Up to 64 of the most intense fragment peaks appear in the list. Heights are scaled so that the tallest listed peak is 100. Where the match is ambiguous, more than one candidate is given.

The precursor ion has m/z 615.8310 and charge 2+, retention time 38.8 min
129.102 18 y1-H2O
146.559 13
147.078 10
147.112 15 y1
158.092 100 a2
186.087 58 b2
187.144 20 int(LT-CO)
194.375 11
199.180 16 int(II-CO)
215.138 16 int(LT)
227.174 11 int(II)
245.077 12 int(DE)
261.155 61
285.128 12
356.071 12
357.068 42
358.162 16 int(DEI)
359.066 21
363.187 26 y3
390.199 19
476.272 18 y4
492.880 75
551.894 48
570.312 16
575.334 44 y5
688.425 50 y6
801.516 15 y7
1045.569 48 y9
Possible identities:
  NADEIIVLTDK, probability 99%
Modified residues: none
Monoisotopic mass: 1229.6503 Da
Intensity explained: 59%
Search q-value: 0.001
Protein match: ABC-type transport system, multidrug-family ATP-binding/permease protein (CD630_10840, Q18AT8)
Location: 532-542
Measured neutral mass: 1229.647 Da

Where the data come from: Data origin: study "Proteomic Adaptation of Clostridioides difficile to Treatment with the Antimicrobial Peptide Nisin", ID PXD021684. The biological source of the sample is Clostridioides difficile 630. The sample: strain: 630Δerm; genotype: wild type; material: cells; medium: brain heart infusion; treatment: none (control, before nisin); time: 0 min; extract: membrane fraction; method: Q Exactive, top10 DDA. Digested with trypsin. Method used for fragmentation: HCD.